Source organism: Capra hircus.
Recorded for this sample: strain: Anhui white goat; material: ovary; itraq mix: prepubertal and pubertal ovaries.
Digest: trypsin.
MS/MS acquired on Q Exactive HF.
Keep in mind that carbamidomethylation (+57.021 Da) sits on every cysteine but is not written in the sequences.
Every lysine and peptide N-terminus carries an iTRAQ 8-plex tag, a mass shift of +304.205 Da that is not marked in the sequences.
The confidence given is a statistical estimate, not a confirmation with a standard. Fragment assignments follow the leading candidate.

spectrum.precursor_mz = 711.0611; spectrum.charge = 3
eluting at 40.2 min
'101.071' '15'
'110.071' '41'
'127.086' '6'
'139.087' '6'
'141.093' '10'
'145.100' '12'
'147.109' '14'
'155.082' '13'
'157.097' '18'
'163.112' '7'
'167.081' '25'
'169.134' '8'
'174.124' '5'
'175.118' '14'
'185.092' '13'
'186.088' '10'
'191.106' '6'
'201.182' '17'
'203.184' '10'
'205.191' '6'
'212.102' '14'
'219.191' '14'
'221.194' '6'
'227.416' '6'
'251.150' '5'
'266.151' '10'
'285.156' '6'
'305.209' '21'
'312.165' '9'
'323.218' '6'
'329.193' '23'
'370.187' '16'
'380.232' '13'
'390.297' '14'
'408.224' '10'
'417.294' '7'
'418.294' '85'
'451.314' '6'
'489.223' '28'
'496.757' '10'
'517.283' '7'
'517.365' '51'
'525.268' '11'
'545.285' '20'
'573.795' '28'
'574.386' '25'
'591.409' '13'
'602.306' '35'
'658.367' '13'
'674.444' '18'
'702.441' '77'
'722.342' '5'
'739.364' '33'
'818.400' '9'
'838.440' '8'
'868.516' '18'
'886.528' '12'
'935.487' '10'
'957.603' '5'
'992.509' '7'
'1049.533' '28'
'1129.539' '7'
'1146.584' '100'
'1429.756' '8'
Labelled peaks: 175.118 y1, 329.193 y3, 489.223 y4, 602.306 y5, 739.364 y6, 370.187 y6^2, 838.440 y7, 935.487 y8, 992.509 y9, 496.757 y9^2, 1049.533 y10, 525.268 y10^2, 1146.584 y11, 573.795 y11^2, 418.294 b1, 517.365 b2, 574.386 b3, 702.441 b4, 886.528 b6, 312.165 y3-NH3, 722.342 y6-NH3, 868.516 b6-H2O, 390.297 a1, 127.086 internal-PG-CO, 155.082 internal-PG, 157.097 internal-VG, 167.081 internal-PS-H2O, 185.092 internal-PS, 186.088 internal-GQ, 212.102 internal-PGG, 251.150 internal-HL, 285.156 internal-VGQ, 408.224 internal-PGGPV, 545.285 internal-PGGPVH, 101.071 imm. Q, 110.071 imm. H
Matches:
1) IVGQPSVPGGPVHLCPGR | near certain, 99%
Molecular formula: C87[13C]7H155N28[15N]O25S; Precursor mass error: -2.8 ppm; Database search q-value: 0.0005; Precursor neutral mass: 2130.161 Da; Peptide ends: one end was not made by the enzyme; Order not shown by the fragments: P5-S6, P16-G17